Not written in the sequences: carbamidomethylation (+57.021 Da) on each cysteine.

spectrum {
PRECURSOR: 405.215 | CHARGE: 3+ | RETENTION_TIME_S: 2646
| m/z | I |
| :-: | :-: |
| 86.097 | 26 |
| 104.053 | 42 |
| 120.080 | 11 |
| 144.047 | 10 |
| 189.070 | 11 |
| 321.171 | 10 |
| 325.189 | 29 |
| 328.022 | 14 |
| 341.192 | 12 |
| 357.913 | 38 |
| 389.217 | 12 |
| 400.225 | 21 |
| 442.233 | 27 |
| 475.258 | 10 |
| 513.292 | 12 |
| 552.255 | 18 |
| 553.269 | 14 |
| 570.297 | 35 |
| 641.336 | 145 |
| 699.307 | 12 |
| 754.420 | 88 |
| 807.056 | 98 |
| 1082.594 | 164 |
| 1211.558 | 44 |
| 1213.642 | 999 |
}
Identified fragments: 341.192 y3 | 570.297 y5 | 641.336 y6 | 321.171 y6^2 | 754.420 y7 | 513.292 y10^2 | 1082.594 y11 | 189.070 b2 | 553.269 y5-NH3 | 1213.642 p | 86.097 immonium L/I | 104.053 immonium M
Best hit: MGASILAQTHGK - very high, 99%
Mods: none | Chemical formula: C51H88N16O16S | Calculated monoisotopic mass: 1212.6285 Da | Protein match: Phosphoribosylformylglycinamidine synthase (purL, A0A5E6V4X8) | Residues: 838-849 | Observed mass: 1212.623 Da | Order taken from the database: A3-I5, Q8-T9, H10-K12

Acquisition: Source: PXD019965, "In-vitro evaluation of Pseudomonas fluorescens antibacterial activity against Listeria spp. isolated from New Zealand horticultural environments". The sample under study is from Pseudomonas fluorescens. Recorded for this sample: material: cells; medium: BHI broth; time: 24 h growth; extract: whole-cell lysate, tryptic digest. The protease used was trypsin. The mass spectrometer used for acquisition was TripleTOF 6600.